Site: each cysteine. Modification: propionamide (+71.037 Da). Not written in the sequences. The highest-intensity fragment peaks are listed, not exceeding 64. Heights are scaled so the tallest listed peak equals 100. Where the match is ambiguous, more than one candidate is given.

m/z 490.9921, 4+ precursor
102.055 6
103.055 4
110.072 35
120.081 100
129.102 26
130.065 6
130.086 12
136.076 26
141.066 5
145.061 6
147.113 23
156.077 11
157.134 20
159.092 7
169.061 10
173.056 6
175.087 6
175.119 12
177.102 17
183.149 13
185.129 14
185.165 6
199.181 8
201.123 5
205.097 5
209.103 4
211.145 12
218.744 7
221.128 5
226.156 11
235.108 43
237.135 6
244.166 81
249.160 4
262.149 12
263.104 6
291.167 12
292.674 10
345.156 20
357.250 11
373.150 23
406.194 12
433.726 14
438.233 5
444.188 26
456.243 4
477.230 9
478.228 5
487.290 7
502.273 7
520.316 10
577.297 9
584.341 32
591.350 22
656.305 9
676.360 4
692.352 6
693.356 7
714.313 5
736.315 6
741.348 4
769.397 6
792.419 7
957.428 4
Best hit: LALVHFDAHTDTYAN(deam)GSK (very likely)
Modifications: deamidation on N15 | Stretches of unproven order: L1-A2, L3-H5, F6-D11, T12-Y13, G16-S17
Ions assigned: 147.113 -> y1; 291.167 -> y3; 406.194 -> y4; 477.230 -> y5; 741.348 -> y7; 714.313 -> y13++; 185.129 -> b2; 129.102 -> y1-H2O; 130.086 -> y1-NH3; 157.134 -> a2; 110.072 -> immonium H; 120.081 -> immonium F; 136.076 -> immonium Y

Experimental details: Digestion protease: trypsin. The instrument was Q Exactive.